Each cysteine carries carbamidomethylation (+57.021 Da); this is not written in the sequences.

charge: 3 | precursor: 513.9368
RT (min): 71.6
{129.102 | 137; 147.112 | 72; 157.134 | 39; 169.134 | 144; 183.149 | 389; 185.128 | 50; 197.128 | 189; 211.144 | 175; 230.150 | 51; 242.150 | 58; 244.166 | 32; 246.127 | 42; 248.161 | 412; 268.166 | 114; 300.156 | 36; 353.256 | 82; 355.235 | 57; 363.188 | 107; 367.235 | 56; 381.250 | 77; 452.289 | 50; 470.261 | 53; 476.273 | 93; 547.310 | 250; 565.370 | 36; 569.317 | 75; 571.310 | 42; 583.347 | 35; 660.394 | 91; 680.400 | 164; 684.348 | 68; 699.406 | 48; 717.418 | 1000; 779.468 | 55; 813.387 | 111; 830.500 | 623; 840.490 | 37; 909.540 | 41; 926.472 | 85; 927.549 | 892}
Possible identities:
  GVIALCLEDGSIHR, 0.90
Modifications: only the fixed ones | Backbone bonds with an ion: 4 of 13 | Residues whose order the peaks leave open: G1-C6, G10-R14
Annotated peaks:
mz,ion
129.102,a2
569.317,y5
684.348,y6
813.387,y7
926.472,y8
Probably mixed in: VPLGIALDTK [z=2] - y1 147.112, b2 197.128, y2 248.161, y3 363.188, b4 367.235, y4 476.273, y5 547.310, y6 660.394, y7 717.418, b8 779.468, y8 830.500, y9 927.549

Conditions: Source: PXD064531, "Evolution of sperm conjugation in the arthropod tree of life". Conditions of this sample: organism: Cuerna striata; material: spermatostyles (pooled from several males); extract: SDS-PAGE gel slice, in-gel tryptic digest; fraction: gel slice 3. Protease for the digest: trypsin. The experiment used Orbitrap Fusion Lumos as its mass spectrometer.